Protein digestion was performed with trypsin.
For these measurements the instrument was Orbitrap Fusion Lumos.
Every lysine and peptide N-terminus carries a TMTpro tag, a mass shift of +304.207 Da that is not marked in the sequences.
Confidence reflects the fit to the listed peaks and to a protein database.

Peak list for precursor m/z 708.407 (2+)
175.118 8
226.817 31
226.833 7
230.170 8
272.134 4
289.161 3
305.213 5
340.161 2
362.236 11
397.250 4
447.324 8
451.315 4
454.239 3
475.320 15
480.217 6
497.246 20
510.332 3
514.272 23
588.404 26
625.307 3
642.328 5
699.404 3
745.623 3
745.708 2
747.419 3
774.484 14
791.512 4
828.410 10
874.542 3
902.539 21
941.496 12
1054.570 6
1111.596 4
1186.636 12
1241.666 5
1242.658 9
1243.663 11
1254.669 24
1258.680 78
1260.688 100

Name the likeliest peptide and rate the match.
GIIWQPQNR (almost certain)

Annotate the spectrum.
175.118 = y1, 289.161 = y2, 514.272 = y4, 642.328 = y5, 828.410 = y6, 941.496 = y7, 1054.570 = y8, 362.236 = b1, 475.320 = b2, 588.404 = b3, 774.484 = b4, 902.539 = b5, 272.134 = y2-NH3, 497.246 = y4-NH3, 625.307 = y5-NH3, 447.324 = a2, 874.542 = a5, 699.404 = p-H2O^2, 340.161 = internal PQN, 305.213 = cleaved tag

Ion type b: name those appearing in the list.
b1, b2, b3, b4 and b5.

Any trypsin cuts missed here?
There are none.